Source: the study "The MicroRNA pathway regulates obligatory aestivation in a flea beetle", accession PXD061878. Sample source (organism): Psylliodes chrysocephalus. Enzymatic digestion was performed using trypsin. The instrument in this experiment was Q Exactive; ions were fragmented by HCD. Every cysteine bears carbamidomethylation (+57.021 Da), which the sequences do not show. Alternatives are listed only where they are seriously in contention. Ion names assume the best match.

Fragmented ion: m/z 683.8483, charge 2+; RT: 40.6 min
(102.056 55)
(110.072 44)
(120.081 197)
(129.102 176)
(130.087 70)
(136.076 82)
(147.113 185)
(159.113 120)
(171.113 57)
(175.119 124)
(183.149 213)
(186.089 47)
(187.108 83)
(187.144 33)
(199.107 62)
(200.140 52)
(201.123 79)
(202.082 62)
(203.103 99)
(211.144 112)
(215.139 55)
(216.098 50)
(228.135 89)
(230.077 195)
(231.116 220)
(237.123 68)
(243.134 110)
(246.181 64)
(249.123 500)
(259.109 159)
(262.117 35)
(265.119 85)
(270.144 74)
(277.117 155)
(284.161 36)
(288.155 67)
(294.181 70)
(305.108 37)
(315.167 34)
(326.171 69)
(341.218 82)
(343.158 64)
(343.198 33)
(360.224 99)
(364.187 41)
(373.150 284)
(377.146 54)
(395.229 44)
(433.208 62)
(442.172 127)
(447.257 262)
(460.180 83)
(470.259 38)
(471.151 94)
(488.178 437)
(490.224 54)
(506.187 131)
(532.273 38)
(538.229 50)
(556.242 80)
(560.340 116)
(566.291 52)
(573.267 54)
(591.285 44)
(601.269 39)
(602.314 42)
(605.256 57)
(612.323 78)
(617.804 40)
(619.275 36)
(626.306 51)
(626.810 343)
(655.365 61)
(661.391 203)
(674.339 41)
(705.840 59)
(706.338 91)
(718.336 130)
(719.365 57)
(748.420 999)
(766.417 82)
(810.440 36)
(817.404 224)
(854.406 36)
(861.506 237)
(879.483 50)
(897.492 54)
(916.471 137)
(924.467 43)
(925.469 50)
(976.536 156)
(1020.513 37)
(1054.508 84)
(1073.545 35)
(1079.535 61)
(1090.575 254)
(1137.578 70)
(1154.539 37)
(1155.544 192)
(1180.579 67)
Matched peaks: 147.11 y1, 246.18 y2, 360.22 y3, 447.26 y4, 560.34 y5, 661.39 y6, 748.42 y7, 861.51 y8, 976.54 y9, 1090.58 y10, 277.12 b2, 506.19 b4, 619.28 b5, 129.10 y1-H2O, 130.09 y1-NH3, 343.20 y3-NH3, 1073.55 y10-NH3, 259.11 b2-H2O, 373.15 b3-H2O, 488.18 b4-H2O, 102.06 a1, 249.12 a2, 187.14 int. TL-CO, 201.12 int. IS, 202.08 int. SN, 215.14 int. TL, 230.08 int. ND, 262.12 int. FN, 315.17 int. LSN, 377.15 int. FND, 120.08 immonium F
Top hit: EFNDISTLSNVK
Est. probability: 99%
Modified residues: none | Error: +3.2 ppm | Matched intensity: 50% | Cleavages seen: 10 of 11 | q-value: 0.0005